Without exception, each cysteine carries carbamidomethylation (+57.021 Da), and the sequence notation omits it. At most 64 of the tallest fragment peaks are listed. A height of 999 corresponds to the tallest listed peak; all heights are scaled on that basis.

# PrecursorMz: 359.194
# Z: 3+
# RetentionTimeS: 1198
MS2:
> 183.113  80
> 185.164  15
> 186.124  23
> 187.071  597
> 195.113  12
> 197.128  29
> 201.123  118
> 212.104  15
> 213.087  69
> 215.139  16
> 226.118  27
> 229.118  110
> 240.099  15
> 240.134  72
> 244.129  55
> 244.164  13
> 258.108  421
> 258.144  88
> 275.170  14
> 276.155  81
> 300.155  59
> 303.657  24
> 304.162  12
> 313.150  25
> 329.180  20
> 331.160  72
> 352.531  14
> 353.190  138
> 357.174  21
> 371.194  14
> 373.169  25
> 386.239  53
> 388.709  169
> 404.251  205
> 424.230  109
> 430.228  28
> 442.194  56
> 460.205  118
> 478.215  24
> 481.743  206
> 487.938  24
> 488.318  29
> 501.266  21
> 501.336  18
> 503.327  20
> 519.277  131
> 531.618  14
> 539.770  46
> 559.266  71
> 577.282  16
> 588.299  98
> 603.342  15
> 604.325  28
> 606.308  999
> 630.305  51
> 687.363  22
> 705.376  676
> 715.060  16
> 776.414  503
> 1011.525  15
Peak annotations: 187.071 [internal DA], 201.123 [a2], 229.118 [b2], 244.129 [internal DK], 258.108 [internal DAA], 258.144 [y2-H2O], 276.155 [y2], 300.155 [b3], 303.657 [y5^2+], 313.150 [internal SDK-H2O], 329.180 [internal AAVS], 331.160 [internal SDK], 353.190 [y6^2+], 357.174 [internal DAAV], 371.194 [b4], 373.169 [internal DKE], 386.239 [y3-H2O], 388.709 [y7^2+], 404.251 [y3], 424.230 [y8^2+], 430.228 [internal VSDK], 460.205 [internal SDKE], 481.743 [y9^2+], 501.266 [y4-H2O], 519.277 [y4], 588.299 [y5-H2O], 606.308 [y5], 687.363 [y6-H2O], 705.376 [y6], 776.414 [y7]
Top candidate: IDAAVSDKEK
Certainty: 99%
Modifications: none
Elemental formula: C45H78N12O18
Intensity explained: 86%
Bonds covered: 8 of 9
Protein match: Stromelysin-2 (MMP10, P09238)
Location: 387-396
Taxon: Homo sapiens
Precursor neutral mass: 1074.560 Da

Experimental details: The sample is from Homo sapiens. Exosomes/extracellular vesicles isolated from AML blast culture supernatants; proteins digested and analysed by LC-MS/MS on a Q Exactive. Sample details: material: exosomes (extracellular vesicles) from AML blasts; clinical group: acute myeloid leukemia; method: LC-MS/MS, Q Exactive. For digestion, trypsin was used. The method of fragmentation was HCD.